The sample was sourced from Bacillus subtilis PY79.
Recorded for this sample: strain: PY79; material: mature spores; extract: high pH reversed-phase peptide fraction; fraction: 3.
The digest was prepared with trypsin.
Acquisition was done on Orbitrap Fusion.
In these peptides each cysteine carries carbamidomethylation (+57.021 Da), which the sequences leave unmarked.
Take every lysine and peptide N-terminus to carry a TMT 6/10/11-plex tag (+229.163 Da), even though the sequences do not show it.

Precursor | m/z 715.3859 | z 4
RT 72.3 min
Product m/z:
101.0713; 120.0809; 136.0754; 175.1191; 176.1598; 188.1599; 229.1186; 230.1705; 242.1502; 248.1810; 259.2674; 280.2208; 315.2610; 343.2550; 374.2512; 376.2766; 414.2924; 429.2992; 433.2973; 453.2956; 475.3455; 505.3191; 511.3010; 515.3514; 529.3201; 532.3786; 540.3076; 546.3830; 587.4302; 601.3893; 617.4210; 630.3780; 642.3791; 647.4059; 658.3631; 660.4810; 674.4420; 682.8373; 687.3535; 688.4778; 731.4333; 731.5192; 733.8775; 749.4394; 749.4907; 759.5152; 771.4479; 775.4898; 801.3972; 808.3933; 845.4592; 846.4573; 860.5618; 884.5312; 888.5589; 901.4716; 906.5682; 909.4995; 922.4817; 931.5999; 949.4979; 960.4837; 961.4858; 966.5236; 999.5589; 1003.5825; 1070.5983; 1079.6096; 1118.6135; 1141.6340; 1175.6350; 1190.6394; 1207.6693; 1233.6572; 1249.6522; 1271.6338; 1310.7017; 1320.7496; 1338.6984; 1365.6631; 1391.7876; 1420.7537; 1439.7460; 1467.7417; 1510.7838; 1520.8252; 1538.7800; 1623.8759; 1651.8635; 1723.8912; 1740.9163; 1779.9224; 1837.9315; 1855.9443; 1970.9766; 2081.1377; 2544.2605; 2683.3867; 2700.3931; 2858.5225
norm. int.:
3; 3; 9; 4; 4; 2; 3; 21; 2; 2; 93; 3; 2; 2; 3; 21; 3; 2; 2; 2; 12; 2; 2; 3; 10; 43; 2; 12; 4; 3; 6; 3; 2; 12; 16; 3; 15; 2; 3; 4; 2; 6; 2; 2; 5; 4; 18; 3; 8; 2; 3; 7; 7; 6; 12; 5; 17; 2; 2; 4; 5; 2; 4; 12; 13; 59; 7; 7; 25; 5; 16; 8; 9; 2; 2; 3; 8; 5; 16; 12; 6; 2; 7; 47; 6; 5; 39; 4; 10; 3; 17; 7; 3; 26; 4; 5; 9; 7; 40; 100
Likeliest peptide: KTAEN(+0.98)DGYEAIQLGFDDKR
Posterior probability: 0.99
Modifications: deamidation on N5
Molecular formula: C117[13C]12H203N28[15N]3O41
Calculated mass: 2857.5066 Da
Explained intensity: 58%
Bond coverage: 17 of 18
From protein: Large ribosomal subunit protein uL3 (rplC, P42920)
Organism: Bacillus subtilis
Stretches of unproven order: F15-D16
Assignments: y1 = 175.1191, y2 = 532.3786, y3 = 647.4059, y5 = 909.4995, y6 = 966.5236, y7 = 1079.6096, y7^2+ = 540.3076, y8 = 1207.6693, y9 = 1320.7496, y10 = 1391.7876, y11 = 1520.8252, y13 = 1740.9163, y14 = 1855.9443, y15 = 1970.9766, b1 = 587.4302, b2 = 688.4778, b3 = 759.5152, b4 = 888.5589, b5 = 1003.5825, b6 = 1118.6135, b7 = 1175.6350, b8 = 1338.6984, b9 = 1467.7417, b10 = 1538.7800, b11 = 1651.8635, b12 = 1779.9224, y2-NH3 = 515.3514, y3-NH3 = 630.3780, y6-NH3 = 949.4979, y8-NH3 = 1190.6394, y13-NH3 = 1723.8912, y14-H2O = 1837.9315, a2 = 660.4810, a3 = 731.5192, a4 = 860.5618, a8 = 1310.7017, a9 = 1439.7460, a10 = 1510.7838, a11 = 1623.8759, parent = 2858.5225, internal IQ = 242.1502, immonium Q = 101.0713, immonium F = 120.0809, immonium Y = 136.0754, cleaved tag = 230.1705